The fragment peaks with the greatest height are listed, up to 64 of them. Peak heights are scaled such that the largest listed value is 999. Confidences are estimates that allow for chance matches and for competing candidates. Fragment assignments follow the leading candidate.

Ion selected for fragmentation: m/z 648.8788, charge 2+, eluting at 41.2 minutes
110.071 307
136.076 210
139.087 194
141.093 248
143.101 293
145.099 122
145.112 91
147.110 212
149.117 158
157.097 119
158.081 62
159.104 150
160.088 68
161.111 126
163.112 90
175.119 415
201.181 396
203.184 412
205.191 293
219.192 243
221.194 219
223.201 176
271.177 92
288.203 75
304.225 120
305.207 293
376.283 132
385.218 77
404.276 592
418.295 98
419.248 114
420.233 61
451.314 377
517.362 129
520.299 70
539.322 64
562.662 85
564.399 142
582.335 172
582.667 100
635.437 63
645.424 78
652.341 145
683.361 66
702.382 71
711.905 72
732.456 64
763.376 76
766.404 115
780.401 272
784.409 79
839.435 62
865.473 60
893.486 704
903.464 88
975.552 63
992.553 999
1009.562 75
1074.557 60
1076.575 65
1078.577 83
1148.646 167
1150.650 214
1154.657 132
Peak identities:
- 175.119: y1
- 288.203: y2
- 652.341: y5
- 780.401: y6
- 893.486: y7
- 517.362: b2
- 645.424: b3
- 732.456: b4
- 1009.562: b6
- 271.177: y2-NH3
- 385.218: y3-NH3
- 763.376: y6-NH3
- 376.283: a1
- 136.076: imm. Y
Interpretation: [iTRAQ8plex]-VIQSYNIR - secure, 99%
Modified residues: an iTRAQ 8-plex tag on the N-terminus
Backbone bonds with an ion: 6 of 7
Species: Sus scrofa
Neutral mass: 1295.743 Da
Residues whose order the peaks leave open: Y5-N6

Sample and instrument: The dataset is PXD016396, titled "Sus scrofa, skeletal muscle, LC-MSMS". The biological material was derived from Sus scrofa domesticus. Experimental condition: run type: fraction series; strain: Duroc x Landrace x Large White crossbred; material: longissimus dorsi skeletal muscle; multiplexed diets: control (1.31% lysine), lysine deficiency (0.83% lysine), lysine rescue, pooled reference; fraction: 8. Peptides were produced with trypsin as the protease. Mass spectrometer Orbitrap Fusion, fragmentation HCD.